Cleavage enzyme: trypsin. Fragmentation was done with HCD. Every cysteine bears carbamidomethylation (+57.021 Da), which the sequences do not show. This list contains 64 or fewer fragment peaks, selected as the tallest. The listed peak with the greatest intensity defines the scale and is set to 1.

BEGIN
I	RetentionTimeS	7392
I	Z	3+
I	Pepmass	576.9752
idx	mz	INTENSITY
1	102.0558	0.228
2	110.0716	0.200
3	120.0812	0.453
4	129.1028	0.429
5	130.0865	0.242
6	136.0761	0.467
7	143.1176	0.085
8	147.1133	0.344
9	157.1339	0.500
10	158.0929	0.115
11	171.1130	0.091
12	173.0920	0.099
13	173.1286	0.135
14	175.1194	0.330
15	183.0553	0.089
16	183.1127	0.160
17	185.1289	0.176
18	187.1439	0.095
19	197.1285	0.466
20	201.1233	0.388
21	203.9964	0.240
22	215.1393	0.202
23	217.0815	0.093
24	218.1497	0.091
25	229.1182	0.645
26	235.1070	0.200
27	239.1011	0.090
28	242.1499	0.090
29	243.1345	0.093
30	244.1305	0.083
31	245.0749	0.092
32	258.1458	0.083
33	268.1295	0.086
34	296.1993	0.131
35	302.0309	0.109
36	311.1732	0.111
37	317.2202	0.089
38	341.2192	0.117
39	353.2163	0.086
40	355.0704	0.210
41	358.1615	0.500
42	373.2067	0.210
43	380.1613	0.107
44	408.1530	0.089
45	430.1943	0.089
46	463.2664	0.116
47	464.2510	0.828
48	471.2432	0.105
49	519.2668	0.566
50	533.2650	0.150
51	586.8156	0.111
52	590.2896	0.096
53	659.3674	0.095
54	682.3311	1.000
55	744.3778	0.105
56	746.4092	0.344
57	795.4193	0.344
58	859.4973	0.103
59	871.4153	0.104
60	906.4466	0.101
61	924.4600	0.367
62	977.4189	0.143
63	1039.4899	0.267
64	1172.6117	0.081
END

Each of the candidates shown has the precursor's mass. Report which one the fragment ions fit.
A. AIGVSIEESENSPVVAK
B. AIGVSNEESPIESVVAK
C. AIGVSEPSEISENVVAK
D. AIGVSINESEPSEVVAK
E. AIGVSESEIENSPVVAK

C fits best. b and y ion matches: 7 for A, 7 for B, 12 for C, 7 for D and 9 for E.

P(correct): 99%
Matched peaks:
147.1133 y1
218.1497 y2
317.2202 y3
659.3674 y6
746.4092 y7
859.4973 y8
1172.6117 y11
586.8156 y11^2
744.3778 y14^2
185.1289 b2
242.1499 b3
341.2192 b4
129.1028 y1-H2O
130.0865 y1-NH3
201.1233 y2-NH3
157.1339 a2
244.1305 internal GVS
430.1943 internal SENV
102.0558 immonium E